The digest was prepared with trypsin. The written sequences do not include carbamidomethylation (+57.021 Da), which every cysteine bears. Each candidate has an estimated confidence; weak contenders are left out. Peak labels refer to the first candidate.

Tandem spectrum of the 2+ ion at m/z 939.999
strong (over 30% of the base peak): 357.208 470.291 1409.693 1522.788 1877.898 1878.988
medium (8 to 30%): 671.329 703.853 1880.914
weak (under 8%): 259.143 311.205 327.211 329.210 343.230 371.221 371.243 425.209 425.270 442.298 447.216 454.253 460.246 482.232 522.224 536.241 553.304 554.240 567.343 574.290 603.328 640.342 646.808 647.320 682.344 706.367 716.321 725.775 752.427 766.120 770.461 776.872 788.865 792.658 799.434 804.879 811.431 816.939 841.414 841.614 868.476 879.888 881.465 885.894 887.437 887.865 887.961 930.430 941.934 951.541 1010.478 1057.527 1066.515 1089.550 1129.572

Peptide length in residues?
It contains 18 residues.

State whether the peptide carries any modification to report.
No modifications to list.

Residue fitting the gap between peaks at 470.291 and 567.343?
The separation is 97.052, consistent with proline (P) at residue mass 97.053.

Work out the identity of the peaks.
574.290 y5; 671.329 y6 +P; 799.434 y7 +K; 1409.693 y13; 1522.788 y14 +L; 811.431 y15++ +V; 357.208 b4; 470.291 b5 +L; 567.343 b6 +P; 752.427 b8 +GQ; 951.541 b10 +AQ; 816.939 b16++; 881.465 b17++ +E; 887.961 y17-NH3++; 1878.988 p; 482.232 int(PGQAQ)

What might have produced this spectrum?
* SGIVLPGQAQEKPQQAEV - 99%